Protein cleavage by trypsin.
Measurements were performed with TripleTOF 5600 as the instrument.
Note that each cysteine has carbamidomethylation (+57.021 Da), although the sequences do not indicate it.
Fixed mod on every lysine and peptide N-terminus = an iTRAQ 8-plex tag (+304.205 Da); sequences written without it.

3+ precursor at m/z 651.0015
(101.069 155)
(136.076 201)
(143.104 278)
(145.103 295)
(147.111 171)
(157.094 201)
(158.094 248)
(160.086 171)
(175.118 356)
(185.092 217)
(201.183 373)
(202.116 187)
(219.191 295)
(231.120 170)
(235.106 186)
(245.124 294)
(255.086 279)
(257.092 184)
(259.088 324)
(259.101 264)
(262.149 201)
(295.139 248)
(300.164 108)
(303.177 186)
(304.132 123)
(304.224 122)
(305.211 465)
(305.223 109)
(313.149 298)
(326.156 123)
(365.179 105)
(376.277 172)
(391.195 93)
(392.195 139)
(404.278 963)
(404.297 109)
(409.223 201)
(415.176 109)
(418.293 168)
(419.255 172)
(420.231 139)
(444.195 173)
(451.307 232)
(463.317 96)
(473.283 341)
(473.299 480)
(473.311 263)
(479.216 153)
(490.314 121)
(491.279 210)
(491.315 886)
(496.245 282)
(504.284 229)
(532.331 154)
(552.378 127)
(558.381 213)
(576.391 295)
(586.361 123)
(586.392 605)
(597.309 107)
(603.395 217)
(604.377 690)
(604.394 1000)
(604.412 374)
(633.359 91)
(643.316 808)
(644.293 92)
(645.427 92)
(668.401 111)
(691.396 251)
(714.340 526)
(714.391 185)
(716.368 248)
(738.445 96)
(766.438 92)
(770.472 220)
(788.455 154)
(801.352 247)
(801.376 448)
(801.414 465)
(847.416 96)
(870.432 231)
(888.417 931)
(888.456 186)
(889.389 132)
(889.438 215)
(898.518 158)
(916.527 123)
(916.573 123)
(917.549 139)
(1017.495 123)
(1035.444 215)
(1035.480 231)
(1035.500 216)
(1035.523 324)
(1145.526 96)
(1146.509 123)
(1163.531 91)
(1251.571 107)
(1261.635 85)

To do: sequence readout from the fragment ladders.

The precursor appears at m/z 651.0015 with charge 3+; its neutral mass is 1949.983 Da.

The y series is read from the C-terminus and starts from water plus a proton (19.018):
y1 175.118: +156.100 = R
y2 262.149: +87.031 = S
y3 409.223: +147.074 = F
y4 496.245: +87.022 = S
y5 643.316: +147.071 = F
y6 714.340: +71.024 = A
y7 801.376: +87.036 = S
y8 888.417: +87.041 = S
y9 1035.480: +147.063 = F
y10 1163.531: +128.051 = Q
Subtracting the last y ion from MH+: 787.46 = a gap, left open

In the b series, reading runs from the N-terminus and begins at a proton (1.007):
b1 404.278: +403.271 = V with the terminal +304.21
b2 491.315: +87.037 = S
b3 604.394: +113.079 = L/I
b? 916.527: +312.133 = a gap, left open

b 604.394 plus y 1163.531 differs from the neutral mass plus two protons by 184.07 = maybe P + S; order not shown

Reading, N- to C-terminus: VSL<184.07>QFSSAFSFSR (unresolved stretches are given as masses). Read L as L or I.

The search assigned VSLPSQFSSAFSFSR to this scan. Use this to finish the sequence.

Gap 184.07 -> PS (184.085)
The peptide's calculated mass is 1950.015 Da.

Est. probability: 99%
Identified fragments:
* 175.118 = y1
* 262.149 = y2
* 409.223 = y3
* 496.245 = y4
* 643.316 = y5
* 714.340 = y6
* 801.376 = y7
* 888.417 = y8
* 1035.480 = y9
* 1163.531 = y10
* 404.278 = b1
* 491.315 = b2
* 604.394 = b3
* 916.527 = b6
* 158.094 = y1-NH3
* 245.124 = y2-NH3
* 392.195 = y3-NH3
* 479.216 = y4-NH3
* 1017.495 = y9-H2O
* 1145.526 = y10-H2O
* 1146.509 = y10-NH3
* 473.299 = b2-H2O
* 586.392 = b3-H2O
* 770.472 = b5-H2O
* 898.518 = b6-H2O
* 376.277 = a1
* 463.317 = a2
* 576.391 = a3
* 295.139 = PSQ-H2O internal
* 313.149 = PSQ internal
* 101.069 = immonium Q
* 305.211 = tag ion